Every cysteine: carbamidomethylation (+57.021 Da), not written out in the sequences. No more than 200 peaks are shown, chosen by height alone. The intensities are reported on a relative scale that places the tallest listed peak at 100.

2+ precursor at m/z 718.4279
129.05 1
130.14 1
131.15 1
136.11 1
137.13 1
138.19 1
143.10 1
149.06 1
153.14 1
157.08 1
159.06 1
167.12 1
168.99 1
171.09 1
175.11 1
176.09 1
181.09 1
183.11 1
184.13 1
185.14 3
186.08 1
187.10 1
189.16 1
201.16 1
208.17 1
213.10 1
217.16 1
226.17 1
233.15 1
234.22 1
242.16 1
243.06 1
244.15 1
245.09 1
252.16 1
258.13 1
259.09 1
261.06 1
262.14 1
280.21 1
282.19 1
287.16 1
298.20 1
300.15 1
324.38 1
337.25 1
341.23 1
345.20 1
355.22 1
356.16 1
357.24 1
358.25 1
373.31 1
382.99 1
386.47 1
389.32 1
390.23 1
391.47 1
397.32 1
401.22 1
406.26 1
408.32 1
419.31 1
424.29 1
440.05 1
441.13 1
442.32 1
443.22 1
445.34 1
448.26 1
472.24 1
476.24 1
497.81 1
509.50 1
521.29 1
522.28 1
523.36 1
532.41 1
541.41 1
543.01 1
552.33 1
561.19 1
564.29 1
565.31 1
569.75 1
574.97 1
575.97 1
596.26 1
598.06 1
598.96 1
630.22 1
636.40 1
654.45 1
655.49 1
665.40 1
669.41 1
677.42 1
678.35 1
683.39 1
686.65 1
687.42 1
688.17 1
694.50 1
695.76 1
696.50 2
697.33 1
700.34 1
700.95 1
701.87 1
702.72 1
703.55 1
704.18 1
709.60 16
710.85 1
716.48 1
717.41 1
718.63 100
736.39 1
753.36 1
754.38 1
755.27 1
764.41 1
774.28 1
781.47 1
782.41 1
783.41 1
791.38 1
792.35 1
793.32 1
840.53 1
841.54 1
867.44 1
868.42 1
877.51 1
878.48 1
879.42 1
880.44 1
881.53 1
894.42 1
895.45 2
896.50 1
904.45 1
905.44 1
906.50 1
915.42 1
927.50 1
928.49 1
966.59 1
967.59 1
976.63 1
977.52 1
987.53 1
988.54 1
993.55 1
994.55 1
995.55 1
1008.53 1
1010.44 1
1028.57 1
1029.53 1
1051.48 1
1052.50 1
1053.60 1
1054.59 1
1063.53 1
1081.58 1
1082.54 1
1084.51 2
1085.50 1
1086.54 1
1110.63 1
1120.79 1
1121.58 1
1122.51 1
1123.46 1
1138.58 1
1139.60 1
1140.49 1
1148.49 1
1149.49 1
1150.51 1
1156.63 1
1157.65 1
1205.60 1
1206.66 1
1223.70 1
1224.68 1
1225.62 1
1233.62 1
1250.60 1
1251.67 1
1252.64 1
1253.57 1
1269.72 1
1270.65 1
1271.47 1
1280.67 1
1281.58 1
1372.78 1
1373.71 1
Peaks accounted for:
y1 +R[+10.0083] 185.14
y4 +SGL 442.32
y6 +LV 654.45
y8 +SV 840.53
y9 +S 927.50
y10 +T 1028.57
y11 +Q 1156.63
y12 +L 1269.72
b7 782.41
b8 +L 895.45
b9 +V 994.55
b10 +S 1081.58
y1-H2O 167.12
y3-H2O 337.25
y4-H2O 424.29
b2-H2O 262.14
b8-H2O 877.51
a9 966.59
a12 1223.70
p-H2O^2 709.60
y6 13C 655.49
b7 13C 783.41
y8 13C 841.54
b8 13C 896.50
y9 13C 928.49
b9 13C 995.55
y10 13C 1029.53
b10 13C 1082.54
y11 13C 1157.65
y12 13C 1270.65
Candidate: R[+10.0083]LQTSSVLVSGLR[+10.0083]
Confidence: almost certain, 99%
Chemical formula: C48[13C]12H110N12[15N]8O19; Calculated monoisotopic mass: 1434.8421 Da; Mass error: -0.6 ppm; Bond coverage: 10 of 12; Species: Homo sapiens; Measured neutral mass: 1434.841 Da; Residues whose order the peaks leave open: S6-V7, G11-L12

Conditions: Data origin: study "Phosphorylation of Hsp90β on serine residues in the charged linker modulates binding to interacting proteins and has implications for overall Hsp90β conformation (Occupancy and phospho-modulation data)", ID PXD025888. Sample source (organism): Homo sapiens. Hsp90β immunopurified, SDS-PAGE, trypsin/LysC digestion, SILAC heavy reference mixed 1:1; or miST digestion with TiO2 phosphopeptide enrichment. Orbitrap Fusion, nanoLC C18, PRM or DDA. Instrument | Orbitrap Fusion. The fragment scans are low resolution (about ±0.5 m/z).